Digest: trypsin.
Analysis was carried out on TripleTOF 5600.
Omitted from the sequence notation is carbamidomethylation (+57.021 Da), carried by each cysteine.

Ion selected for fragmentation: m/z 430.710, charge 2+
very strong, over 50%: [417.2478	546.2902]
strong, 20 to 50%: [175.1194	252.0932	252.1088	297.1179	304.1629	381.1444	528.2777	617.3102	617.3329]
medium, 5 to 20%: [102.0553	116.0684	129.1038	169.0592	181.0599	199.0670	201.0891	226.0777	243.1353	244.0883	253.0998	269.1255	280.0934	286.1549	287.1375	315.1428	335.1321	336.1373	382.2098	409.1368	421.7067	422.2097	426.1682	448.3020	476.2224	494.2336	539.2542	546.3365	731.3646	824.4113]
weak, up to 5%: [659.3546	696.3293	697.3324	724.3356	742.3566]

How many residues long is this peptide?
The peptide is 7 residues long.

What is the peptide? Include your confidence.
ENAELER
Certainty: confident

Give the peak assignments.
m/z 102.0553: a1
m/z 175.1194: y1
m/z 201.0891: int AE
m/z 243.1353: int EL
m/z 286.1549: y2-18
m/z 287.1375: a3
m/z 297.1179: b3-18
m/z 304.1629: y2
m/z 417.2478: y3
m/z 421.7067: prec-18(2+)
m/z 426.1682: b4-18
m/z 528.2777: y4-18
m/z 539.2542: b5-18
m/z 546.2902: y4
m/z 617.3329: y5
m/z 731.3646: y6

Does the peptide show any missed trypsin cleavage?
No, none.

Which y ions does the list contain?
y1, y2, y3, y4, y5 and y6.